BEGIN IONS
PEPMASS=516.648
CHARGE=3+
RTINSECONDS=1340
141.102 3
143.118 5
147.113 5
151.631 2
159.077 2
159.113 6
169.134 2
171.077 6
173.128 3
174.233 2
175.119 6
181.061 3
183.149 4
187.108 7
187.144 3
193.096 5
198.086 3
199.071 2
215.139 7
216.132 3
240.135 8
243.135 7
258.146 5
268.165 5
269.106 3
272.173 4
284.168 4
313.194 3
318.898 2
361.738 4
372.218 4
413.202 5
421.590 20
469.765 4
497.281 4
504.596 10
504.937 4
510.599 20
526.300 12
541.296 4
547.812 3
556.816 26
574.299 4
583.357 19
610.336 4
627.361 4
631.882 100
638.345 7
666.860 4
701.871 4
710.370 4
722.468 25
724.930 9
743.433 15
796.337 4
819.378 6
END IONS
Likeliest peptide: VSVPSVEKPKPKPR
Probability correct: 0.99
Modified residues: none
Elemental formula: C70H122N20O19
Calculated mass: 1546.9195 Da
Intensity explained: 50%
Measured neutral mass: 1546.922 Da
Order not fixed by the main ion series: S5-K8, P9-K12
Ion assignments: 159.113 (a_2) | 175.119 (y_1) | 187.108 (b_2) | 240.135 (internal EK-18) | 258.146 (internal EK) | 268.165 (b_3-18) | 272.173 (y_2) | 361.738 (y_6(2+)) | 413.202 (internal PSVE) | 421.590 (y_11(3+)) | 541.296 (internal PSVEK) | 583.357 (y_10(2+)) | 631.882 (y_11(2+)) | 722.468 (y_6) | 724.930 (y_13(2+))

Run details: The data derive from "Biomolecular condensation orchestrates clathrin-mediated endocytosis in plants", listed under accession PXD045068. Sample source (organism): Arabidopsis thaliana. The study asks how the disordered TPLATE complex subunits AtEH1 and AtEH2 drive biomolecular condensation during clathrin-mediated endocytosis in plants. Proximity labelling with AtEH1 fused to TurboID in Arabidopsis cell suspension cultures identified proximal proteins, compared against a large set of TurboID experiments with unrelated baits. Conditions of this sample: strain: PSB-D; material: cell suspension culture. The digesting enzyme was trypsin. Data acquired on Q Exactive.